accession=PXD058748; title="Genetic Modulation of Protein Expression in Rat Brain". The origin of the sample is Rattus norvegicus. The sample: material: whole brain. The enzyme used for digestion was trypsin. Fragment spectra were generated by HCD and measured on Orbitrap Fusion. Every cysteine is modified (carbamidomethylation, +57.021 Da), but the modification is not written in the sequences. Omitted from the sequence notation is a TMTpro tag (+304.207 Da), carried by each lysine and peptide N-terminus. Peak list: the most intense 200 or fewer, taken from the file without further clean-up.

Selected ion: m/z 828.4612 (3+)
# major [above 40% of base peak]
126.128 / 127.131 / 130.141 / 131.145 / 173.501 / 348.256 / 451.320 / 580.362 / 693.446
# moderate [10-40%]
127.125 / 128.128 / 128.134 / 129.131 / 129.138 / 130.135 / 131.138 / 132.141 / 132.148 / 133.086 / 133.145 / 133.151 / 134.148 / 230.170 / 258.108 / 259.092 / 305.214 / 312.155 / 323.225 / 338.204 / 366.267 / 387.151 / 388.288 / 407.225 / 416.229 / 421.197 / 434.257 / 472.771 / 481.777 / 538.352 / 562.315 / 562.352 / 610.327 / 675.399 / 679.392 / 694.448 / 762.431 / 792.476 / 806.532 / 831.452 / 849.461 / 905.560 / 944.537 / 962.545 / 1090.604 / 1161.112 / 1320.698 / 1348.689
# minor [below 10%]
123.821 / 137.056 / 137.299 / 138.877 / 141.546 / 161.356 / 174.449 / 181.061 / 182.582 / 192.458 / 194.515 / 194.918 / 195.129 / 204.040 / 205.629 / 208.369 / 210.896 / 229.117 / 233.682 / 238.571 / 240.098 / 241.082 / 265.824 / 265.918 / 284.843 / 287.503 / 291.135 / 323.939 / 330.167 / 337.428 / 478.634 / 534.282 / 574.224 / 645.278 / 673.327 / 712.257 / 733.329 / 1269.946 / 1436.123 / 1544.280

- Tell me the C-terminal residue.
  K (lysine).

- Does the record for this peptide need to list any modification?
  None.

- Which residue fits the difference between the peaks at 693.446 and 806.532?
  Peak-to-peak difference 113.086; matches leucine or isoleucine (L/I), residue mass 113.084.

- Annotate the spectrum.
  451.32 y1 +K | 580.36 y2 +E | 693.45 y3 +L | 806.53 y4 +L | 434.26 b1 +E | 562.32 b2 +Q | 675.40 b3 +L | 762.43 b4 +S | 849.46 b5 +S | 962.55 b6 +L | 1090.60 b7 +Q | 1348.69 b9 +EE | 562.35 y2-H2O | 831.45 b5-H2O | 944.54 b6-H2O | 1320.70 a9 | 312.16 int LES-H2O | 330.17 int LES | 387.15 int QEE | 305.21 tag ion | 126.13 reporter ion | 127.13 reporter ion | 127.13 reporter ion | 128.13 reporter ion | 128.13 reporter ion | 129.13 reporter ion | 129.14 reporter ion | 130.14 reporter ion | 130.14 reporter ion | 131.14 reporter ion | 131.15 reporter ion | 132.14 reporter ion | 132.15 reporter ion | 133.15 reporter ion | 133.15 reporter ion | 134.15 reporter ion | 694.45 y3 isotope

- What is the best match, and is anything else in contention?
  EQLSSLQEELESLLEK
Posterior probability: 99%

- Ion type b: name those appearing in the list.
  b1, b2, b3, b4, b5, b6, b7 and b9.

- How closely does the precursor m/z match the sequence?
  Computed m/z 828.4627, giving -1.8 ppm error.